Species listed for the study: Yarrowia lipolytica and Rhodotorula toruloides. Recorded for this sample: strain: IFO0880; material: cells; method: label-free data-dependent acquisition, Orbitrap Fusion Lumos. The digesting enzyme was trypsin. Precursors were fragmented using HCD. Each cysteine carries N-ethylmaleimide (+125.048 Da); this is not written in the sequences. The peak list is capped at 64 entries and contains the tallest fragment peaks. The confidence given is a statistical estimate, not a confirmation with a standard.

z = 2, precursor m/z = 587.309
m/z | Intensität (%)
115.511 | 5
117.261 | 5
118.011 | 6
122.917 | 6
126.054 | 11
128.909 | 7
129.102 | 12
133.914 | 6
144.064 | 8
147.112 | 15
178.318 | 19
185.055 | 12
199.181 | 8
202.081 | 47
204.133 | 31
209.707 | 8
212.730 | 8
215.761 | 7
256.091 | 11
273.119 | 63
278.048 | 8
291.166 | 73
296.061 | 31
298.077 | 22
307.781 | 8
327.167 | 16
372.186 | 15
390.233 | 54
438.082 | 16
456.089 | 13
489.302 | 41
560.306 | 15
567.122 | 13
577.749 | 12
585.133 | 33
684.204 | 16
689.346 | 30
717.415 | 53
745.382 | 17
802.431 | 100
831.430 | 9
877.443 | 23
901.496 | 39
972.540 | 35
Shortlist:
1) SNAVIEENLGK, high, 99%
Elemental formula: C49H84N14O19; Intensity explained: 43%; Bond coverage: 7 of 10; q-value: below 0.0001; Neutral mass: 1172.603 Da; Termini: one end was not made by the enzyme
Peaks accounted for: 129.102: y(1)-H2O; 147.112: y(1); 185.055: b(2)-NH3; 202.081: b(2); 204.133: y(2); 256.091: b(3)-NH3; 273.119: b(3); 372.186: b(4); 560.306: y(5); 689.346: y(6); 802.431: y(7); 901.496: y(8); 972.540: y(9)